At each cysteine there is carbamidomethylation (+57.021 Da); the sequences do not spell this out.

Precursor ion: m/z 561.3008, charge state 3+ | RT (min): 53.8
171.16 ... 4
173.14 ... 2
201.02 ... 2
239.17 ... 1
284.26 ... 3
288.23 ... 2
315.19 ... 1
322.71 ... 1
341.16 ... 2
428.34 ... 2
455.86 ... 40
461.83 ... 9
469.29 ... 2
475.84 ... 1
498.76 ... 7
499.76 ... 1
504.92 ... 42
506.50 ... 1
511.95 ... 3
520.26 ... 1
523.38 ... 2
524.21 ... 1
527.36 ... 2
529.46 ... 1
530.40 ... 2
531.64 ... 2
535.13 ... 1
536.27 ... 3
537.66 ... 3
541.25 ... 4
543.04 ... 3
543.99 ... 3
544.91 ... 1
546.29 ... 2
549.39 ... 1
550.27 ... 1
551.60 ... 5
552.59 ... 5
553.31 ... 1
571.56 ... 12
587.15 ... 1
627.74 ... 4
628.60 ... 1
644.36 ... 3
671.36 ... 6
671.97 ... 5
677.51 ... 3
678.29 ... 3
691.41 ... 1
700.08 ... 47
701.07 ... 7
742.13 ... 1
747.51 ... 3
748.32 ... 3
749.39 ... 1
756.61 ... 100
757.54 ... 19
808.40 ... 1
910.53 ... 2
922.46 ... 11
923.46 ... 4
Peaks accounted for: y(9) 2+ at 543.04; y(10) 2+ +G at 571.56; y(12) 2+ +SL at 671.36; y(13) 2+ +G at 700.08; y(14) 2+ +I at 756.61; y(14) 3+ at 504.92; b(2) +AV at 171.16; b(3) +I at 284.26; b(6) +GSL at 541.25; b(13) 2+ at 644.36
Top hit: AVIGSLGFEAADRYGR
Certainty: near certain, 99%
Competing matches: -
Mods: none
Formula: C74H116N22O23
Monoisotopic mass: 1680.8584 Da
Error: +13.2 ppm
Share of listed intensity explained: 55%
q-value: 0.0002
Stretches of unproven order: A1-V2, S5-L6, F8-R13, Y14-R16

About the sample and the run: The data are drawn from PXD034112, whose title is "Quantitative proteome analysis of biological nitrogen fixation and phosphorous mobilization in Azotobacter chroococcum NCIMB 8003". Recorded for this sample: organism: Azotobacter chroococcum; strain: NCIMB 8003; material: cells. Protease for the digest: trypsin. Instrument and fragmentation method: Orbitrap Fusion, CID. Fragments were measured at unit resolution, so match them within 0.5 m/z.